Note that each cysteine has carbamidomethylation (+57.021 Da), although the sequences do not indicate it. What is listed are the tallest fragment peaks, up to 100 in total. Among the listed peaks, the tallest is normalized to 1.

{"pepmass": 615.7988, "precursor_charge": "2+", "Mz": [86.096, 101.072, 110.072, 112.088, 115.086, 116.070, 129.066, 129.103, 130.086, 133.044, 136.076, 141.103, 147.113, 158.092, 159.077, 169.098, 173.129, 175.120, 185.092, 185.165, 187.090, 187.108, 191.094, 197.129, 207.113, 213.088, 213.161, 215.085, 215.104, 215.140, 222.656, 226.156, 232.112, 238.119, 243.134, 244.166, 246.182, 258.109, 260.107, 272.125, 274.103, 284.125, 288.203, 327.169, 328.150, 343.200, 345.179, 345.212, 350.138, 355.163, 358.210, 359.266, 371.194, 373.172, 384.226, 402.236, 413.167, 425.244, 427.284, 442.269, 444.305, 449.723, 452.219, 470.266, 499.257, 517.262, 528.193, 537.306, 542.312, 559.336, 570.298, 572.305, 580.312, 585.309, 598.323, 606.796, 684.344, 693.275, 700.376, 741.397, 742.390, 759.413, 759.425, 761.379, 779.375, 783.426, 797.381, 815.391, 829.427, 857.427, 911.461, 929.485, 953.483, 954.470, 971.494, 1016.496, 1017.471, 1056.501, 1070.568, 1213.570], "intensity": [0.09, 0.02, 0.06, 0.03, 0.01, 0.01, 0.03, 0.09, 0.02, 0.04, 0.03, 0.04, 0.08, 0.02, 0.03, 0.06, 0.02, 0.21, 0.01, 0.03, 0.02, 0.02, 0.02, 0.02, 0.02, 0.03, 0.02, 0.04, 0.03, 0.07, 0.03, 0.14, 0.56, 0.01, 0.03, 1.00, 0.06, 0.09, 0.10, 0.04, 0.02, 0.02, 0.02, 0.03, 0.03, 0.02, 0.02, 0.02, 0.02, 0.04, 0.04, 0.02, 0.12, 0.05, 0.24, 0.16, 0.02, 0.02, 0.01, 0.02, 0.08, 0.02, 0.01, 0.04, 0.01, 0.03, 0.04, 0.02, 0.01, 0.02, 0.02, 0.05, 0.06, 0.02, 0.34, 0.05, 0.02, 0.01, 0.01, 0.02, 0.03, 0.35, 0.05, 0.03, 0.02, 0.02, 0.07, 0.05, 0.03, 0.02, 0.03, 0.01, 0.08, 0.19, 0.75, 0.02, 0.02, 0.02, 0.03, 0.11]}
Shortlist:
  CVPDAEDLRR (almost certain)
Mods: only the fixed ones; Molecular formula: C49H83N17O18S; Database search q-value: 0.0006; Organism: Streptomyces rimosus; Order not fixed by the main ion series: P3-D4, A5-E6, L8-R9
Explained peaks: {"y8": 971.494, "a2": 232.112, "y6": 759.413, "y1": 175.120, "y8-NH3": 954.470, "b2": 260.107, "imm. L/I": 86.096, "y8-H2O": 953.483, "y3": 444.305, "precursor-H2O++": 606.796, "a1": 133.044, "internal PDAED": 528.193, "imm. R-NH3": 112.088, "y6-NH3": 742.390, "y9": 1070.568, "internal PDA": 284.125, "y6-H2O": 741.397, "y4": 559.336, "internal PDAE": 413.167, "y1-NH3": 158.092, "y3-NH3": 427.284, "y4-NH3": 542.312}

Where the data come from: The specimen is from Streptomyces rimosus subsp. rimosus. The protein sample was treated with trypsin for digestion. Recorded on Q Exactive HF. Fragments with a clear isotope pattern were recalculated as singly charged ions.